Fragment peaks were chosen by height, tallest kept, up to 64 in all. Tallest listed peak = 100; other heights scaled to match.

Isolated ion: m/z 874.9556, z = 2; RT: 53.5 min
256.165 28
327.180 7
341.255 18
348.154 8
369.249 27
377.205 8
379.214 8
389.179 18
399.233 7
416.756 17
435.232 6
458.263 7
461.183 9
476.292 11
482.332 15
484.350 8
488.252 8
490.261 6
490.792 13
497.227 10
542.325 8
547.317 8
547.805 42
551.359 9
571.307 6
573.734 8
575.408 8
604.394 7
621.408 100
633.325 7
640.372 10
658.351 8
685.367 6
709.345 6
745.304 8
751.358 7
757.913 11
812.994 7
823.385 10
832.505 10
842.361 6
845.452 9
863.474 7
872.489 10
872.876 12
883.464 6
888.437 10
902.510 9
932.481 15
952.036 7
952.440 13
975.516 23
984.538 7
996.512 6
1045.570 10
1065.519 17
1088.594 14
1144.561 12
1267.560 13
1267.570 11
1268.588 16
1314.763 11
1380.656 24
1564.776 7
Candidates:
1. IAAILSDIEAEM[Oxidation]VTEK (prob. 0.99)
Modifications: oxidation on M12 | Chemical formula: C75H129N17O28S | Theoretical neutral mass: 1747.8914 Da | Error: +3.0 ppm | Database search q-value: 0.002 | Protein match: SH3 domain-containing protein 3 (SH3P3, Q8L7W0) | Species: Arabidopsis thaliana | Stretches of unproven order: I1-A2, S6-D7, I8-E9, A10-V13, T14-K16
Marked peaks:
256.17: b3
369.25: b4
1380.66: y12
341.26: a4
1065.52: y9
482.33: b5
1267.57: y11
823.39: y7
551.36: b6-H2O
377.21: y3
1564.78: y14
458.26: y4-H2O

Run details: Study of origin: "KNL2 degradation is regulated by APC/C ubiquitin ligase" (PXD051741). Organism(s): Arabidopsis thaliana. Recorded for this sample: extract: IgG bead affinity purification, in-gel tryptic digest. The proteins were cleaved with trypsin. Spectrometer: maXis.